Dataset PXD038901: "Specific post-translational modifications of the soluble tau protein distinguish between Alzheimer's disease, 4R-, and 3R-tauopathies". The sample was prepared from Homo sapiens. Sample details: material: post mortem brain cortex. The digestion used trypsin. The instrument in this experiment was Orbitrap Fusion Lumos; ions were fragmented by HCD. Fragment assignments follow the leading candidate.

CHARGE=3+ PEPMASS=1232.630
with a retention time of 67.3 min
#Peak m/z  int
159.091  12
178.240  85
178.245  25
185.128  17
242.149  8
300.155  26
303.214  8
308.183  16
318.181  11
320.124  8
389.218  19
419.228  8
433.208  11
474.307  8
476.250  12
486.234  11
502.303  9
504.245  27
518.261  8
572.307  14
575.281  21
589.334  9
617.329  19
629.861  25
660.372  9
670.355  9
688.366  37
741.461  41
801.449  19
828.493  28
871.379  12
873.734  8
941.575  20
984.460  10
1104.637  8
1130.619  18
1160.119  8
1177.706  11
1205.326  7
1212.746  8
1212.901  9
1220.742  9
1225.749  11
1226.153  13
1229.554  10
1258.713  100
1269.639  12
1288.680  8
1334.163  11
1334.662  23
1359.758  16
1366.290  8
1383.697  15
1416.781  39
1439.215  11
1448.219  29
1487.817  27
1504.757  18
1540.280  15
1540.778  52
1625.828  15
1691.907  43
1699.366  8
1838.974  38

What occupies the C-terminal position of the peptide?
Lysine, written K.

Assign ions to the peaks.
| m/z | ion |
|---|---|
| 159.091 | immonium W |
| 185.128 | b2 |
| 242.149 | GLA internal |
| 300.155 | b3 |
| 303.214 | y2 |
| 318.181 | FGL internal |
| 320.124 | DFG internal |
| 389.218 | FGLA internal |
| 433.208 | DFGL internal |
| 476.250 | a5 |
| 486.234 | b5-H2O |
| 504.245 | b5 |
| 518.261 | PGYLS internal |
| 589.334 | a6 |
| 617.329 | b6 |
| 629.861 | y11²⁺ |
| 660.372 | a7 |
| 670.355 | b7-H2O |
| 688.366 | b7 |
| 741.461 | y6 |
| 801.449 | b8 |
| 828.493 | y7 |
| 941.575 | y8 |
| 1104.637 | y9 |
| 1258.713 | y11 |
| 1269.639 | y23²⁺ |
| 1334.163 | y24²⁺ |
| 1334.662 | y24²⁺ isotope |
| 1359.758 | y12 |
| 1383.697 | y25²⁺ |
| 1416.781 | y13 |
| 1439.215 | y26-H2O²⁺ |
| 1448.219 | y26²⁺ |
| 1487.817 | y14 |
| 1504.757 | y27²⁺ |
| 1540.280 | y28²⁺ |
| 1540.778 | y28²⁺ isotope |
| 1691.907 | y16 |
| 1838.974 | y17 |

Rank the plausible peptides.
#1 LADFGLAIEVEGEQQAWFGFAGTPGYLSPEVLRK - confident, 99%

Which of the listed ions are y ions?
y2, y6, y7, y8, y9, y11, y12, y13, y14, y16, y17, y23, y24, y25, y26, y27 and y28.

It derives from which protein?
Calcium/calmodulin-dependent protein kinase type II subunit alpha (CAMK2A, Q9UQM7), residues 154 to 187.

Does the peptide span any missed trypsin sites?
Number missed: 1, directly after R33.

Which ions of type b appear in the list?
b2, b3, b5, b6, b7 and b8.